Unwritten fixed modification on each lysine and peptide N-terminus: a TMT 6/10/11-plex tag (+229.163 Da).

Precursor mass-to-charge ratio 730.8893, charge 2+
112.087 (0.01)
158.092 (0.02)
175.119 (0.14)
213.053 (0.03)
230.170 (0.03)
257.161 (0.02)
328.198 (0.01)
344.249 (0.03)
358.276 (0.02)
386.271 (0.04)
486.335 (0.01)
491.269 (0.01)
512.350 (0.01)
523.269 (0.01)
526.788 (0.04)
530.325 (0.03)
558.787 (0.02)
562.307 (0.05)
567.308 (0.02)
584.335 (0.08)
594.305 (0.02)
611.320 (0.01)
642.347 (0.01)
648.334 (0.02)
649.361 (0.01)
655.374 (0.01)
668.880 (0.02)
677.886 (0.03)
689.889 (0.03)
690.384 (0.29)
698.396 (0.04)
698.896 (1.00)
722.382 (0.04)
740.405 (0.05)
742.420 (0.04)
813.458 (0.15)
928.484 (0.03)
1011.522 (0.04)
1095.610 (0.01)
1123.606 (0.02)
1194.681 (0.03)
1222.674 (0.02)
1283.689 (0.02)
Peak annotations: y1 = 175.119; y8 = 742.420; y9 = 813.458; y10 = 928.484; b1 = 386.271; b3 = 648.334; b8²⁺ = 523.269; b9²⁺ = 558.787; b10²⁺ = 594.305; y1-NH3 = 158.092; y2-NH3 = 257.161; y3-NH3 = 328.198; y11-CH4SO = 1011.522; b3-CH4SO = 584.335; b4-CH4SO = 655.374; b10-CH4SO = 1123.606; b11-CH4SO = 1222.674; a1 = 358.276; precursor-CH4SO²⁺ = 698.896; precursor-NH3²⁺ = 722.382; Imm-R-NH3 = 112.087; intact tag = 230.170
ID: RM(ox)DAPASAAAVR (99%)
PTMs: oxidation on M2 | Formula: C57[13C]4H106N19[15N]O19S | Precursor mass error: -8.7 ppm | Matched intensity: 69% | Cleavages seen: 8 of 11 | Neutral mass: 1459.764 Da

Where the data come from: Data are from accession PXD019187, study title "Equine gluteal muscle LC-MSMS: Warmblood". Origin (species): Equus caballus. Proteins were digested with trypsin. The instrument was Q Exactive HF.